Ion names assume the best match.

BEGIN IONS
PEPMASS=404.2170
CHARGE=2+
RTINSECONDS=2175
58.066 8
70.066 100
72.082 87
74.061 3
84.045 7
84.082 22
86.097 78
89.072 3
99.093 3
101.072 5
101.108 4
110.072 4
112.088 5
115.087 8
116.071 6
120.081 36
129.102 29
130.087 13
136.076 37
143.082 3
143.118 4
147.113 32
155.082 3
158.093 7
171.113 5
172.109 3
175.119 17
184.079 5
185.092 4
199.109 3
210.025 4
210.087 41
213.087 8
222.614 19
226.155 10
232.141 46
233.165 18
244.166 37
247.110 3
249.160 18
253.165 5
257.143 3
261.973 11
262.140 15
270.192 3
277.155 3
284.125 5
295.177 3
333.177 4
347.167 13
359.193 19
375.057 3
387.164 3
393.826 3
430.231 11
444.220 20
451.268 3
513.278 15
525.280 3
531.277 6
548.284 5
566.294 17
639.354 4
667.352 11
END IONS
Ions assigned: {"P immonium": 70.066, "L/I immonium": 86.097, "Y immonium": 136.076, "y1": 147.113, "y1-18": 129.102, "K-17 immonium": 84.082, "a2": 249.160, "y2": 262.140, "y1-17": 130.087, "y4": 430.231, "y5": 531.277, "internal PAD": 284.125, "y3": 333.177, "K immonium": 101.108, "b2": 277.155, "T immonium": 74.061}
ID: LYTPADK
Chance of being right: 0.98
PTMs: none; Molecular formula: C37H58N8O12; Calculated mass: 806.4174 Da; Precursor mass error: +2.5 ppm; Explained intensity: 41%; Bond coverage: 5 of 6

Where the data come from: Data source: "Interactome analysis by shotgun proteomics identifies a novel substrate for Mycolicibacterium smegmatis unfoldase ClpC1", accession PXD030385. Derived from Mycolicibacterium smegmatis MC2 155. Recorded for this sample: strain: MC2155; treatment: anti-FLAG co-immunoprecipitation. The proteins were cleaved with trypsin. What were the spectra measured on? Q Exactive.